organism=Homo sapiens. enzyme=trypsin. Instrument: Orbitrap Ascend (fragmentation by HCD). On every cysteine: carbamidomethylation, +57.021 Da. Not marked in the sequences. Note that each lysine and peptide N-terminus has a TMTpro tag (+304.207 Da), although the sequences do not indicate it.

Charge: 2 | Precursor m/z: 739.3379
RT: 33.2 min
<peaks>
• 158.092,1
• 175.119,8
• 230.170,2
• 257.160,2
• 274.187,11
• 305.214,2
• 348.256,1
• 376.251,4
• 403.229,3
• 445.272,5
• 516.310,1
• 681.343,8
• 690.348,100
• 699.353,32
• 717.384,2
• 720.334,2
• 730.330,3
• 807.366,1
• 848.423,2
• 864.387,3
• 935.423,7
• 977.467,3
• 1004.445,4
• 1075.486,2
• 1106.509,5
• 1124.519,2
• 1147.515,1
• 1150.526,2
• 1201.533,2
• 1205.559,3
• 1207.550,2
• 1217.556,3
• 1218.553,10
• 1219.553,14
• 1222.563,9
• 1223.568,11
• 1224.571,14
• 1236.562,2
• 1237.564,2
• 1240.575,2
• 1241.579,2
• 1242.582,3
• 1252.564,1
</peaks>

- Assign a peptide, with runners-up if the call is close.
  AS[+79.9663]AGSGMEEVR
Conf.: confident

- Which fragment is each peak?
  y1-NH3 at 158.09, y1 at 175.12, y2-NH3 at 257.16, y2 at 274.19, whole tag at 305.21, a1 at 348.26, b1 at 376.25, y3 at 403.23, b2-H3PO4 at 445.27, b3-H3PO4 at 516.31, precursor-H3PO4^2+ at 690.35, b6-H3PO4 at 717.38, y6 at 720.33, precursor-H2O^2+ at 730.33, y7 at 807.37, b7-H3PO4 at 848.42, y8 at 864.39, y9 at 935.42, b8-H3PO4 at 977.47, y10-H3PO4 at 1004.45, b9-H3PO4 at 1106.51

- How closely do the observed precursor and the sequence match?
  Using the theoretical m/z of 739.3375, one obtains an error of +0.5 ppm.

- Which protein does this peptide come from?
  Transmembrane protein 47 (TMEM47, Q9BQJ4), residues 2 to 12.

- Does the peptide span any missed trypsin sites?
  None present.

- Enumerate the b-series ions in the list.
  b1.